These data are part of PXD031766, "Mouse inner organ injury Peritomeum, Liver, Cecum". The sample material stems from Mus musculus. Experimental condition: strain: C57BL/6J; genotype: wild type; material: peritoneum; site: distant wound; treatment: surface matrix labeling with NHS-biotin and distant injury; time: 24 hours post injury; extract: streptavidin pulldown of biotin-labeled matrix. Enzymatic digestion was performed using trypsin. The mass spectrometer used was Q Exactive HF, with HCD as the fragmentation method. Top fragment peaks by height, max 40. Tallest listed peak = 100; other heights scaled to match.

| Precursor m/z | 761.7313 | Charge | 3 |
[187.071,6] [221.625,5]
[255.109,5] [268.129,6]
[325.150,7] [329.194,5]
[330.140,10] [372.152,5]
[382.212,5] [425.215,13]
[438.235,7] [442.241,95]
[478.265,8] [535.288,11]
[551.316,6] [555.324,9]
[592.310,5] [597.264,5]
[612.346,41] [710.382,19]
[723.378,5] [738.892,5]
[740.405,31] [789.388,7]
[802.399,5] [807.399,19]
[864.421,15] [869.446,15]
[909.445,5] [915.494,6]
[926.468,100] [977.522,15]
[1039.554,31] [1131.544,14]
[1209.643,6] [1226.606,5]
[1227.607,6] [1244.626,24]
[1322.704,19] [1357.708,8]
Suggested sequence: GSQGPP(+15.99)GPIGPP(+15.99)GLIGEQGIP(+15.99)GPR (0.65); else something else (0.35)
Fragment assignments:
[187.071,6] [internal GE] [221.625,5] [y4^2]
[255.109,5] [b3-H2O] [268.129,6] [internal GPP(+15.99)]
[325.150,7] [internal GPP(+15.99)G] [329.194,5] [y3]
[330.140,10] [b4] [372.152,5] [internal GEQG]
[382.212,5] [?] [425.215,13] [y4-NH3]
[438.235,7] [internal P(+15.99)GPIG] [442.241,95] [y4]
[478.265,8] [internal PP(+15.99)GPI] [535.288,11] [internal PP(+15.99)GPIG]
[551.316,6] [internal PP(+15.99)GLIG] [555.324,9] [y5]
[592.310,5] [?] [597.264,5] [b7]
[612.346,41] [y6] [710.382,19] [y14^2]
[723.378,5] [y7-NH3] [738.892,5] [y15^2]
[740.405,31] [y7] [789.388,7] [b9-H2O]
[802.399,5] [?] [807.399,19] [b9]
[864.421,15] [b10] [869.446,15] [y8]
[909.445,5] [y9-NH3] [915.494,6] [?]
[926.468,100] [y9] [977.522,15] [y20^2]
[1039.554,31] [y10] [1131.544,14] [b13]
[1209.643,6] [?] [1226.606,5] [b14-H2O]
[1227.607,6] [b14-NH3] [1244.626,24] [b14]
[1322.704,19] [y13] [1357.708,8] [b15]